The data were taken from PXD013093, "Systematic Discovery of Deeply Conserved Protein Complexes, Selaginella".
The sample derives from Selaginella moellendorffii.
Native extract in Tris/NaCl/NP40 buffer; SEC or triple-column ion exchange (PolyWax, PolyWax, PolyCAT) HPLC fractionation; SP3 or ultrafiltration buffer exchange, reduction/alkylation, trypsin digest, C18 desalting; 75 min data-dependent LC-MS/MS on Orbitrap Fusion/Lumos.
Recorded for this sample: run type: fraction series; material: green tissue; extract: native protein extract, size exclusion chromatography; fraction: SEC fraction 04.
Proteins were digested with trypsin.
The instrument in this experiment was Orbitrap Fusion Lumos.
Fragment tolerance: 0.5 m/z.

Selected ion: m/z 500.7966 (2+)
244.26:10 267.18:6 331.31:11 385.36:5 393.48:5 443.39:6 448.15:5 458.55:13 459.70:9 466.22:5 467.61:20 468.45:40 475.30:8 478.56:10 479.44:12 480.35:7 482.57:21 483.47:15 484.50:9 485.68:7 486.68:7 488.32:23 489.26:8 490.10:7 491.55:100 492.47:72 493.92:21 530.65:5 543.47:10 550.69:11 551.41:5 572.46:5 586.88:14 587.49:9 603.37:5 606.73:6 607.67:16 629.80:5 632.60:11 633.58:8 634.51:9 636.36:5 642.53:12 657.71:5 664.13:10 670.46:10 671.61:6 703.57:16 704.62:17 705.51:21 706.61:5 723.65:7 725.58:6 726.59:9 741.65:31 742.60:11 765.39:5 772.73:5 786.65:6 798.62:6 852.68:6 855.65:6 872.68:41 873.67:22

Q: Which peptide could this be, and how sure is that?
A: KMVVPDALK 95%

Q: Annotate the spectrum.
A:
mz,ion
491.55,prec-H2O++
872.68,y8
741.65,y7
873.67,y8 isotope
458.55,b4
642.53,y6
331.31,y3 or a3
742.60,y7 isotope
670.46,b6
543.47,y5
855.65,y8-NH3
671.61,b6 isotope

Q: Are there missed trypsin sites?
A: 1: after K1.